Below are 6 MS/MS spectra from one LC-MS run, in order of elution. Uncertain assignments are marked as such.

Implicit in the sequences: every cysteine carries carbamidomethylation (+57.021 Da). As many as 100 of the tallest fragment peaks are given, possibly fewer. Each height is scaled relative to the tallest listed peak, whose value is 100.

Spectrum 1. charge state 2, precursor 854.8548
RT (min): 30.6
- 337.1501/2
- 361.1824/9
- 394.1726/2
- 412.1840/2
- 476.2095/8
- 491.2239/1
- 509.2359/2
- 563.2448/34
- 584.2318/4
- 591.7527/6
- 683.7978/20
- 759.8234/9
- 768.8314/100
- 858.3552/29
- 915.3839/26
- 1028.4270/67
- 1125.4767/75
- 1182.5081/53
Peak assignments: 768.8314 -> y16^2, 1125.4767 -> y11, 1028.4270 -> y10, 1182.5081 -> y12, 563.2448 -> y11^2, 858.3552 -> y8, 915.3839 -> y9, 683.7978 -> y14^2, 759.8234 -> y16-18^2, 361.1824 -> y3, 476.2095 -> y4, 591.7527 -> y12^2, 584.2318 -> b7, 412.1840 -> P(ox)GPSG internal, 509.2359 -> P(ox)GPSGP internal
Peptide call: GDP(ox)GPSGPP(ox)GPP(ox)GDDGER
P(correct): 70%
Could also be: something else - 30%

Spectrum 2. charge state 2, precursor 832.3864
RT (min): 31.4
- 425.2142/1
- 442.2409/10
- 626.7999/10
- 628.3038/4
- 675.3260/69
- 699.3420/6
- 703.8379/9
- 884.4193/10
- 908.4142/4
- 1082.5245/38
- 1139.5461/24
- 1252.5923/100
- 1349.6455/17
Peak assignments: 1252.5923 -> y13, 675.3260 -> y14^2, 1082.5245 -> y11, 1139.5461 -> y12, 1349.6455 -> y14, 884.4193 -> y9, 442.2409 -> y4, 626.7999 -> y13^2, 703.8379 -> y15^2, 699.3420 -> y7, 628.3038 -> y6, 425.2142 -> y4-17
Peptide call: GAEGPP(ox)GPTGQAGEP(ox)GPR
P(correct): 70%
Could also be: something else - 30%

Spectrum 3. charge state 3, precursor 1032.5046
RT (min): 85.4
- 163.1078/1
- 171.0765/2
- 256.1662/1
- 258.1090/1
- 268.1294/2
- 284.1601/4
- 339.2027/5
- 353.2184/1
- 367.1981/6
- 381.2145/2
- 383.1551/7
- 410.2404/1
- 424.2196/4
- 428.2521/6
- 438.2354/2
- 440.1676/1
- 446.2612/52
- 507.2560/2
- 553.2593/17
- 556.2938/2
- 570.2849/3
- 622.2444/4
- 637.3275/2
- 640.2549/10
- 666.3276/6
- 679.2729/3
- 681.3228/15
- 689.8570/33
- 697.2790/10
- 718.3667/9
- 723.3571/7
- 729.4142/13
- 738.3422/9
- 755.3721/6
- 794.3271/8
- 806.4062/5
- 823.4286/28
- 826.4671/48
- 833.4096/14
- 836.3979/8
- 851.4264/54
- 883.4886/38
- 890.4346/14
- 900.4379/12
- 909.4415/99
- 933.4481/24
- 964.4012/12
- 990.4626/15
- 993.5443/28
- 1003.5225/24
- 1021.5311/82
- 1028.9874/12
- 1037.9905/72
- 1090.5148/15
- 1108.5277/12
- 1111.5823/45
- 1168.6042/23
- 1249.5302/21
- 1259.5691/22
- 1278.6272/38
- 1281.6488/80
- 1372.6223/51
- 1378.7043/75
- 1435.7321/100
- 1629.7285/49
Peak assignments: 1435.7321 -> y15, 909.4415 -> y19^2, 1021.5311 -> b11, 1281.6488 -> y13, 1378.7043 -> y14, 1037.9905 -> y22^2, 851.4264 -> b9, 1111.5823 -> y11, 1278.6272 -> b14, 689.8570 -> y14^2, 823.4286 -> a9, 1003.5225 -> b11-18, 1168.6042 -> y12, 553.2593 -> P(ox)GPVGE internal, 890.4346 -> b10-18, 833.4096 -> b9-18, 1028.9874 -> y22-18^2, 900.4379 -> y19-18^2, 718.3667 -> y15^2, 383.1551 -> P(ox)GPD internal, 367.1981 -> P(ox)GPV internal, 284.1601 -> b3, 424.2196 -> P(ox)GPVG internal, 556.2938 -> y11^2, 171.0765 -> P(ox)G internal, 381.2145 -> IP(ox)GP internal, 268.1294 -> P(ox)GP internal, 438.2354 -> b5, 256.1662 -> a3, 410.2404 -> a5, 258.1090 -> EQ internal
Peptide call: GIP(ox)GPVGEQGLP(ox)GSP(ox)GPDGPP(ox)GPM(ox)GP(ox)P(ox)GLPGLK
P(correct): 10%
Could also be: GIP(ox)GPVGEQGLP(ox)GSP(ox)GPDGPP(ox)GPM(ox)GP(ox)PGLP(ox)GLK - 10%; GIP(ox)GPVGEQGLP(ox)GSP(ox)GPDGPP(ox)GP(ox)M(ox)GPP(ox)GLPGLK - 10%; GIP(ox)GPVGEQGLP(ox)GSP(ox)GPDGPP(ox)GP(ox)M(ox)GPPGLP(ox)GLK - 10%; something else - 60%

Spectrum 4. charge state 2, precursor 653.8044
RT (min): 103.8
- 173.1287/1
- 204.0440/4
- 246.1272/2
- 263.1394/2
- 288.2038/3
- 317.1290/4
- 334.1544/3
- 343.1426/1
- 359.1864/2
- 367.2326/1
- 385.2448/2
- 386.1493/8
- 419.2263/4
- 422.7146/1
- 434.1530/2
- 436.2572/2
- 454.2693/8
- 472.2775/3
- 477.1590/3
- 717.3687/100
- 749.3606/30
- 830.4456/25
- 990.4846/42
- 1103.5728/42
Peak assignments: 717.3687 -> y7, 990.4846 -> y9, 1103.5728 -> y10, 830.4456 -> y8, 204.0440 -> b1, 317.1290 -> b2, 477.1590 -> b3, 359.1864 -> y7^2
Peptide call: (carb)-CLCLPGFSGPR
P(correct): 40%
Could also be: something else - 60%

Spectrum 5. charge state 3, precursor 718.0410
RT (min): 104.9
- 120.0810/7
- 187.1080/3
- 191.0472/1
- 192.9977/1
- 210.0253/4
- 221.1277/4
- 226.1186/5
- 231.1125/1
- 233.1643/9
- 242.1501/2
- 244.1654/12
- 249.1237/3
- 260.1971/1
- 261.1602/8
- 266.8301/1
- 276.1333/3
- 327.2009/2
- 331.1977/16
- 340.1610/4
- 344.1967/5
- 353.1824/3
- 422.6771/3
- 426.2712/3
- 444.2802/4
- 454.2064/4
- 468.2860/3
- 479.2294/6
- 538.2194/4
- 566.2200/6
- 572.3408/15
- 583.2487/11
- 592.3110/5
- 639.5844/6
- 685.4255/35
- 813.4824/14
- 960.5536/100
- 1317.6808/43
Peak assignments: 960.5536 -> y8, 1317.6808 -> y11, 685.4255 -> y6, 331.1977 -> y3, 572.3408 -> y5, 813.4824 -> y7, 244.1654 -> y2, 583.2487 -> PQNNE internal, 233.1643 -> a2, 261.1602 -> b2, 120.0810 -> imm. F, 592.3110 -> b5-18, 226.1186 -> PQ internal, 344.1967 -> b3-18, 340.1610 -> PQN internal, 444.2802 -> y4, 454.2064 -> PQNN internal, 221.1277 -> FT-28 internal, 426.2712 -> y4-18, 249.1237 -> FT internal, 276.1333 -> FQ internal, 242.1501 -> QL internal, 231.1125 -> FT-18 internal
Peptide call: IFTFTPQNNEFQLQLSPK
P(correct): 99%
Could also be: n/a
Calculated mass: 2151.1001 Da
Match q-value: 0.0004

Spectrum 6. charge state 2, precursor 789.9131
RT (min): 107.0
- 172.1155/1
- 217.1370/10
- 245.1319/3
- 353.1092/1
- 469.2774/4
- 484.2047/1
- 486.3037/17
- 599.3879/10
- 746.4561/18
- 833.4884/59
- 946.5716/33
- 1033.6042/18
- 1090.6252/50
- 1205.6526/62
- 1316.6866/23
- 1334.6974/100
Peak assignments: 1334.6974 -> y12, 1205.6526 -> y11, 833.4884 -> y7, 1090.6252 -> y10, 946.5716 -> y8, 1316.6866 -> y12-18, 1033.6042 -> y9, 746.4561 -> y6, 486.3037 -> y4, 217.1370 -> a2, 599.3879 -> y5, 469.2774 -> y4-17, 245.1319 -> b2
Peptide call: MIEN(deam)GSLSFLPTLR
P(correct): 99%
Could also be: n/a
Calculated mass: 1577.8123 Da
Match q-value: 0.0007

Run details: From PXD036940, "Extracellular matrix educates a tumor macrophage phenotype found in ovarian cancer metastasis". The material is from Homo sapiens. Decellularized tissue sections; ECM enriched, solubilized in 8 M urea, reduced, alkylated, Lys-C and trypsin digested; label-free nanoUPLC-MS/MS (Orbitrap), Mascot search. Recorded for this sample: clinical group: ovarian cancer metastasis; extract: ECM enrichment, urea solubilization, trypsin digest. Proteins were digested with trypsin. The peptides were measured on Q Exactive.